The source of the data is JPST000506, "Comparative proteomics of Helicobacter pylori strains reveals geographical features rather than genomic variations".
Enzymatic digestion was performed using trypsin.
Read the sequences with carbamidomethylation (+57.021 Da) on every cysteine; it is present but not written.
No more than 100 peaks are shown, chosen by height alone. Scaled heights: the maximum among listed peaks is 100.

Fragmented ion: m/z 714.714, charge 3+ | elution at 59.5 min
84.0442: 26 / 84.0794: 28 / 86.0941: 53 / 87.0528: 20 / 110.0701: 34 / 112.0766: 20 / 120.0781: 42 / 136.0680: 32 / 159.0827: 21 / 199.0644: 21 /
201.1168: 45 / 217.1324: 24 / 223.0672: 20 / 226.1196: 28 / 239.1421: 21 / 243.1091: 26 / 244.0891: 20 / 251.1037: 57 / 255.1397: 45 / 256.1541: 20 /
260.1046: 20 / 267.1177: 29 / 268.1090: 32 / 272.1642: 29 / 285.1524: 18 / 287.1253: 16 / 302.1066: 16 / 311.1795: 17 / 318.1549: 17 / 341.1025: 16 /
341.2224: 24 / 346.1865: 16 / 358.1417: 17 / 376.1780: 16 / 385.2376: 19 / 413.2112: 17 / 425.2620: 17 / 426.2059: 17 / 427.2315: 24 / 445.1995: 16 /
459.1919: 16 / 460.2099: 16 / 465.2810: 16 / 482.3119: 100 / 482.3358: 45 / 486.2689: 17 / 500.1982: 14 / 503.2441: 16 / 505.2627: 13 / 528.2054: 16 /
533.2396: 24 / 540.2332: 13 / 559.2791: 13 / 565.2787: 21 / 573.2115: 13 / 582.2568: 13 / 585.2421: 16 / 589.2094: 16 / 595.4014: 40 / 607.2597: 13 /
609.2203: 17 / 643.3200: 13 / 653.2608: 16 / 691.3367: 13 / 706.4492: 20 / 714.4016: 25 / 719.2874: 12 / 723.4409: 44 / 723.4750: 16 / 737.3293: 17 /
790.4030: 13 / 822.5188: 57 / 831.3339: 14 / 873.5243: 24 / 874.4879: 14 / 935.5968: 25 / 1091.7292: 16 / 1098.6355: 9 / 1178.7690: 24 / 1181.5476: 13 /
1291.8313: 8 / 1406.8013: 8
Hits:
1) DYNTDQNISGVLVQLPLPR - 0.90
PTMs: none; Elemental formula: C94H152N26O31; Bond coverage: 7 of 18; From protein: Bifunctional protein FolD (folD, P56467); Protein positions: 88-106; Protein's organism: Helicobacter pylori; Measured neutral mass: 2141.120 Da; Order taken from the database: D1-D5, Q6-N7, I8-V11, P16-R19
Peak assignments:
| m/z | ion |
|---|---|
| 84.0442 | immonium Q-NH3 |
| 86.0941 | immonium L/I |
| 251.1037 | a2 |
| 341.2224 | internal-LVQ |
| 465.2810 | y4-NH3 |
| 482.3119 | y4 |
| 595.4014 | y5 |
| 609.2203 | b5 |
| 723.4409 | y6 |
| 822.5188 | y7 |
| 935.5968 | y8 |
| 1291.8313 | y12 |